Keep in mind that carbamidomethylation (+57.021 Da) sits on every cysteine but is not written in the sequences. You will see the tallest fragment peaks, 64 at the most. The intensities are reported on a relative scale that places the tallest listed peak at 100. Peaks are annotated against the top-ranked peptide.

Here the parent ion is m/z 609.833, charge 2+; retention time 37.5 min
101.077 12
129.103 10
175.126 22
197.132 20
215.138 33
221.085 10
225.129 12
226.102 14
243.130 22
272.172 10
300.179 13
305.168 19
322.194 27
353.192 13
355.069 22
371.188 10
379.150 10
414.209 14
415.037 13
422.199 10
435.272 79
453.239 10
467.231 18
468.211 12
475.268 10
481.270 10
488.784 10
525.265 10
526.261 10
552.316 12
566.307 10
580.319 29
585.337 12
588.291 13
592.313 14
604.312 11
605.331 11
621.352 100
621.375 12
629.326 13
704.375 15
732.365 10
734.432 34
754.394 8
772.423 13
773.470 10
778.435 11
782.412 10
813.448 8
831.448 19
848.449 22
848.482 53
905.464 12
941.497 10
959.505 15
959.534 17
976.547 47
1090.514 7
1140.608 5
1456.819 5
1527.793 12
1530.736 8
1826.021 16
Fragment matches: y4 621.352; y3 435.272; y6 848.482; y7 976.547; y5 734.432; a2 215.138; b5-H2O 580.319; y2 322.194; b2 243.130; y6-NH3 831.448; b4-H2O 467.231; y7-NH3 959.505; b4-NH3 468.211; y4-NH3 604.312; b3 371.188
Possible identities:
1. EIQNLWLFR, almost certain, 99%
Mods: none
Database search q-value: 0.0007
Precursor neutral mass: 1217.651 Da

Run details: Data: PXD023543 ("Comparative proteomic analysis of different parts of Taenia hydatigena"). Sample source (organism): Taenia hydatigena. Digestion protease: trypsin. Instrument: TripleTOF 5600.